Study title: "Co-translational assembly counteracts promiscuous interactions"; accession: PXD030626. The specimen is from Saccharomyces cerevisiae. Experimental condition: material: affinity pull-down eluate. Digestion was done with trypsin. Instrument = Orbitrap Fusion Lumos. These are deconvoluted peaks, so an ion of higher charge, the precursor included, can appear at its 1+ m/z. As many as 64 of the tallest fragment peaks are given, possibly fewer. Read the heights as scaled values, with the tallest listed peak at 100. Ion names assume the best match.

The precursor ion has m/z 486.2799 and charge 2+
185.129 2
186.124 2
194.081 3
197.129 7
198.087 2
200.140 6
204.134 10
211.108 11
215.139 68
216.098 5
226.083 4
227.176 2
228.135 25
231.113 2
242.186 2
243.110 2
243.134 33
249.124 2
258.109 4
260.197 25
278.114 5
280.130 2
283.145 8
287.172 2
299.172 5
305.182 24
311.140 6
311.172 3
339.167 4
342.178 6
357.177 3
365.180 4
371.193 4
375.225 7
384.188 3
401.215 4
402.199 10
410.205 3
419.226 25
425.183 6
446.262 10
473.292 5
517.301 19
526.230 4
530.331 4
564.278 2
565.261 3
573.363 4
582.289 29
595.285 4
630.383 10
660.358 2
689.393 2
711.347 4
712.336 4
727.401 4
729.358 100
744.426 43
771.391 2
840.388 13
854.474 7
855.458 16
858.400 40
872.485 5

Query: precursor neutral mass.
Subtract 1.00728 from the m/z and multiply the result by 2: 970.545 Da.

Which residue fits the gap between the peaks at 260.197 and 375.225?
The observed gap, 115.028, agrees with the residue mass of aspartate (D), 115.027.

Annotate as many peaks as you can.
260.197 is y_2; 375.225 is y_3; 446.262 is y_4; 517.301 is y_5; 630.383 is y_6; 744.426 is y_7; 872.485 is y_8; 228.135 is b_2; 342.178 is b_3; 242.186 is y_2-H2O; 727.401 is y_7-NH3; 854.474 is y_8-H2O; 855.458 is y_8-NH3; 211.108 is b_2-NH3; 200.140 is a_2; 258.109 is int. AAD; 299.172 is int. NLA; 371.193 is int. LAAD

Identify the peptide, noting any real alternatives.
  VQNLAADLK: secure

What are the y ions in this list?
y2, y3, y4, y5, y6, y7 and y8.

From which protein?
Meiotic sister-chromatid recombination protein 6, mitochondrial (MSC6, Q08818), residues 57 to 65.